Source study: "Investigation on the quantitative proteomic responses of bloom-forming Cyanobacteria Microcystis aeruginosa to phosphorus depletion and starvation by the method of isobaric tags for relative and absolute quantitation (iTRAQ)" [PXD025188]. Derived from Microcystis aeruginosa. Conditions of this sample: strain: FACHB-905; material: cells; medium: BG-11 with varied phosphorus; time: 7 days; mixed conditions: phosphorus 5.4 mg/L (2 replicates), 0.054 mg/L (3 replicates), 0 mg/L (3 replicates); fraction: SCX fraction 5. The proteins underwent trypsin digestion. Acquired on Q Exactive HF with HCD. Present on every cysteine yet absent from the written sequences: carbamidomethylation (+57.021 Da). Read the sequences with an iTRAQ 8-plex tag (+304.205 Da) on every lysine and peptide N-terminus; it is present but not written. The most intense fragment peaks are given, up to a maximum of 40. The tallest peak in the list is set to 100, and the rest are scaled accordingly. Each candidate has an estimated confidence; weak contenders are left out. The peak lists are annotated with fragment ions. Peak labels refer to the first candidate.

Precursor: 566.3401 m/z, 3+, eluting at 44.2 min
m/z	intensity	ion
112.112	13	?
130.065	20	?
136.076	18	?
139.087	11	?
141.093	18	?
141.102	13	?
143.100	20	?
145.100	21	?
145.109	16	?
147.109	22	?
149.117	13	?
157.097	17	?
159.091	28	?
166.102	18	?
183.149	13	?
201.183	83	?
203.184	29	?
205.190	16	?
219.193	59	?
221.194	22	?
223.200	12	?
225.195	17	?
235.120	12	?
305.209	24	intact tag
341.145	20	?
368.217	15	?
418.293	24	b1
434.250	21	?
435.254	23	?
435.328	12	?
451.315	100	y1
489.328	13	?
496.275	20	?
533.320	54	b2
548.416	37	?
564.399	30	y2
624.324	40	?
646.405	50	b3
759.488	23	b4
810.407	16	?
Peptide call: LDLIVDCLK
Probability: 99%
Modifications: only the fixed ones
Explained intensity: 29%
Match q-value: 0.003
Source protein: PUA domain-containing protein (MAE_12070, B0JSY5)
Position in protein: 139-147